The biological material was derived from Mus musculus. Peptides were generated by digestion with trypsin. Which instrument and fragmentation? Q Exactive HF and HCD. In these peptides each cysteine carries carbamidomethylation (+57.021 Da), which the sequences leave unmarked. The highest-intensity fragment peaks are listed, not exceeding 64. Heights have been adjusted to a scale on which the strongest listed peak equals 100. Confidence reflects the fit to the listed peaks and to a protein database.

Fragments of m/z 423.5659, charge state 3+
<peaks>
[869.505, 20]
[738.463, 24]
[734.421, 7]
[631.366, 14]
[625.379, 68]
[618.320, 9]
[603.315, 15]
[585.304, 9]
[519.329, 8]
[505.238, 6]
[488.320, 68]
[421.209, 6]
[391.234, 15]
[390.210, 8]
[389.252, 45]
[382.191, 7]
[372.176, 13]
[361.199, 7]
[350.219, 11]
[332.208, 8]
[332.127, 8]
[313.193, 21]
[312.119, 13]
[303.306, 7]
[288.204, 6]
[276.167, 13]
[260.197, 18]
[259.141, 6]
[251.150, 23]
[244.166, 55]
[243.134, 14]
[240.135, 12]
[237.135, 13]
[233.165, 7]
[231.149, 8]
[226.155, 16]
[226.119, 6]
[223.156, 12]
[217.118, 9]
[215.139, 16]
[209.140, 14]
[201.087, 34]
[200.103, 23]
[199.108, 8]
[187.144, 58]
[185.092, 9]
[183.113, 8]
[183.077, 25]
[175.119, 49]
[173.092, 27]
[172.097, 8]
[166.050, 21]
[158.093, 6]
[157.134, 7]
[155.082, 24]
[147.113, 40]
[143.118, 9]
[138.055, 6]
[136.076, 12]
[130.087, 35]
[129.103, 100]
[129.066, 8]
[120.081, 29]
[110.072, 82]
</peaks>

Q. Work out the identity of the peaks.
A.
- y(1), 175.119
- y(2), 276.167
- y(3), 389.252
- y(4), 488.320
- y(5), 625.379
- y(5)++, 313.193
- y(6), 738.463
- y(7), 869.505
- b(2), 200.103
- y(1)-NH3, 158.093
- y(2)-NH3, 259.141
- b(2)-NH3, 183.077
- int(AEM), 332.127
- int(LHV), 350.219
- int(MLH), 382.191
- H immonium, 110.072

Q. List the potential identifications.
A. AQAEMLHVLTR (0.99)

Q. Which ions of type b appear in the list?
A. b2.

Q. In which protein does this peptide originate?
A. Sphingomyelin phosphodiesterase 2 (Smpd2, O70572), residues 385 to 395.